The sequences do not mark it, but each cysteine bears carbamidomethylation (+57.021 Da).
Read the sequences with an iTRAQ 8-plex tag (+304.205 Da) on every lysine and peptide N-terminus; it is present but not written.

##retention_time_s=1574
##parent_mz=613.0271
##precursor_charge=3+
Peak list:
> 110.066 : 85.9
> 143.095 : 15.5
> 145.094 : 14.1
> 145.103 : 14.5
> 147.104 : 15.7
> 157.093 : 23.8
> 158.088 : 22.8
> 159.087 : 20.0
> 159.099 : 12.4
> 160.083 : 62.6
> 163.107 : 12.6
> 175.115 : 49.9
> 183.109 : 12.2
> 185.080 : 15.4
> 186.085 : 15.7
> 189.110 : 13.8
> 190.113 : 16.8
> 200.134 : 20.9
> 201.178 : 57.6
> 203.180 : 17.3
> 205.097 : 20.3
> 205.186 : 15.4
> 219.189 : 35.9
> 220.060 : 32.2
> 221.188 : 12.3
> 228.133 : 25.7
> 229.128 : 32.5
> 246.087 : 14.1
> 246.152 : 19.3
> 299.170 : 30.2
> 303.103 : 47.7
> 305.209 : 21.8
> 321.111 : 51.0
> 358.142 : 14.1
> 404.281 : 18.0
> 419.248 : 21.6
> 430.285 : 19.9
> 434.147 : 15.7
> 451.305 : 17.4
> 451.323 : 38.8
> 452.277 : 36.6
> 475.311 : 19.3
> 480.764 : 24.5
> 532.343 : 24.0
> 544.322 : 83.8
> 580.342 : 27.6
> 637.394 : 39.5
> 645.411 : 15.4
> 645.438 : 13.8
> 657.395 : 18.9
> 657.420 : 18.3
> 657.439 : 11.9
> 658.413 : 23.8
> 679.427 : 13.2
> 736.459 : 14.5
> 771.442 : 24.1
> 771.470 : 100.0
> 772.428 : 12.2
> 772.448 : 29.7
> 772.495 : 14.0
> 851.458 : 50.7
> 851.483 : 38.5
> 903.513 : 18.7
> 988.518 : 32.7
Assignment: FQVGDHLVWK [0.90]
Modified residues: only the fixed ones
Chemical formula: C73[13C]14H133N21[15N]2O20
Theoretical neutral mass: 1836.0508 Da
Error: +4.7 ppm
Bond coverage: 7 of 9
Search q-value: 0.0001
Precursor neutral mass: 1836.059 Da
Annotation:
451.32: y1
452.28: b1
580.34: b2
637.39: y2
736.46: y3
851.46: b5
988.52: b6

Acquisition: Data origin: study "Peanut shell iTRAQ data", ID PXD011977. The sample is from Arachis hypogaea. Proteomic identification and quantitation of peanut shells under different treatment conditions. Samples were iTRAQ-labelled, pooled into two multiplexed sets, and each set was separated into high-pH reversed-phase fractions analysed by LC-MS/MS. The sample: run type: fraction series; material: shell; extract: high-pH reversed-phase peptide fraction; itraq channels: mixed treatment conditions. The sample was digested using trypsin. MS instrument: TripleTOF 5600.